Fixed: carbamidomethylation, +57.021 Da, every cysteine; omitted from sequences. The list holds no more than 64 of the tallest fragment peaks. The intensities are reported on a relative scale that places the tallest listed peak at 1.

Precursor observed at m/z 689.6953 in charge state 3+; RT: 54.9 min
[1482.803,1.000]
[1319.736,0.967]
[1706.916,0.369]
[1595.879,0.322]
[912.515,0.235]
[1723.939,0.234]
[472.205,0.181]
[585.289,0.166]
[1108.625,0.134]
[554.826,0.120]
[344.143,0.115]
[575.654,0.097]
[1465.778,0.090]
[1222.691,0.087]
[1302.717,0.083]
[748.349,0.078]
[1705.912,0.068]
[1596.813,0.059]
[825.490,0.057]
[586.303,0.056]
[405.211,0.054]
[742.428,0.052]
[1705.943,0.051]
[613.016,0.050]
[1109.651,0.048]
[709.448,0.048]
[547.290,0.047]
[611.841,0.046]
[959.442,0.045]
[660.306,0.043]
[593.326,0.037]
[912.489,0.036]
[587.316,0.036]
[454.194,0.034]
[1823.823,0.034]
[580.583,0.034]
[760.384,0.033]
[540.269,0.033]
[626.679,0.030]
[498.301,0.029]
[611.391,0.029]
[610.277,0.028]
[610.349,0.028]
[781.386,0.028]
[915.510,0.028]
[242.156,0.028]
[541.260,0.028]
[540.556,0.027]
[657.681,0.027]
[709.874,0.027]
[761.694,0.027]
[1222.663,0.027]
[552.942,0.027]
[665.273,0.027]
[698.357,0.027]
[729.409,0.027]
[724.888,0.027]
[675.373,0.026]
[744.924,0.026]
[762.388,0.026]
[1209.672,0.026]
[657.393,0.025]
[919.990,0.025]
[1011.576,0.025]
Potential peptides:
  DDIQLYPNPVSDVLHITK: 99%
Backbone bonds with an ion: 12 of 17
Species: Chryseobacterium nematophagum
Neutral mass: 2066.064 Da
Stretches of unproven order: D12-V13, H15-K18
Marked peaks: 498.301 [y4] | 611.391 [y5] | 825.490 [y7] | 912.515 [y8] | 1011.576 [y9] | 1108.625 [y10] | 554.826 [y10++] | 1222.691 [y11] | 611.841 [y11++] | 1319.736 [y12] | 1482.803 [y13] | 1595.879 [y14] | 1723.939 [y15] | 613.016 [y16+++] | 344.143 [b3] | 472.205 [b4] | 585.289 [b5] | 748.349 [b6] | 959.442 [b8] | 1302.717 [y12-NH3] | 1465.778 [y13-NH3] | 1705.912 [y15-H2O] | 1706.916 [y15-NH3] | 454.194 [b4-H2O] | 405.211 [internal QLY]

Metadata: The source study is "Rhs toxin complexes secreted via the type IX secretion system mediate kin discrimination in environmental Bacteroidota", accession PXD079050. Species sampled: Chryseobacterium nematophagum. Conditions of this sample: material: culture supernatant (secreted proteins); time: overnight culture; extract: TCA precipitation. The digest was prepared with trypsin. The mass spectrometer used for acquisition was timsTOF HT.